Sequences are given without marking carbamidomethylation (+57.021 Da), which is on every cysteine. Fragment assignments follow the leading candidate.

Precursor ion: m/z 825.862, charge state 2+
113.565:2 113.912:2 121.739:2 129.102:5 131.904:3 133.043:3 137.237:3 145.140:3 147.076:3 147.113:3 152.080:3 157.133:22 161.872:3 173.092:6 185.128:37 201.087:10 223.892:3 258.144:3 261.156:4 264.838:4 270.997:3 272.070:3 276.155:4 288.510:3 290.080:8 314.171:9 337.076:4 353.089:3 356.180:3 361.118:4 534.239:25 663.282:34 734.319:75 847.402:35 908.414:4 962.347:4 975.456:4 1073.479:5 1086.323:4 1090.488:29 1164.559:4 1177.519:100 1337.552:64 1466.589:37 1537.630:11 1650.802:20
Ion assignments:
  147.113 y1 +K
  276.155 y2 +E
  534.239 y4 +EE
  663.282 y5 +E
  734.319 y6 +A
  847.402 y7 +L
  975.456 y8 +Q
  1090.488 y9 +S[Formyl]
  1177.519 y10 +S
  1337.552 y11 +C
  1466.589 y12 +E
  1537.630 y13 +A
  185.128 b2 +IA
  314.171 b3 +E
  129.102 y1-H2O
  258.144 y2-H2O
  157.133 a2
  173.092 internal AE-CO
  201.087 internal AE
  272.070 internal EC-H2O
  290.080 internal EC
  361.118 internal AEC
  133.043 imm. C(cam)
Assignment: IAECSS[Formyl]QLAEEEEK (prob. 90%)
PTMs: formylation on S6; Theoretical neutral mass: 1649.7090 Da; Explained intensity: 85%; Cleavages seen: 12 of 13; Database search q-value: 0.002; Protein match: Myosin-10 (MYH10, P35580); Location: 1008-1021; Species: Homo sapiens; Order not shown by the fragments: none

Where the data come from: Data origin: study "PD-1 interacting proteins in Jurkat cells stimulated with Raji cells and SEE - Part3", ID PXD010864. In terms of species, the sample is from Homo sapiens. Sample details: strain: Jurkat T cells with Raji B cells; material: cell lysate; extract: Strep-Tactin affinity purification of PD-1 complexes. The digesting enzyme was trypsin. For these measurements the instrument was Orbitrap Fusion Lumos. Note that fragments of known charge are reported as if singly charged.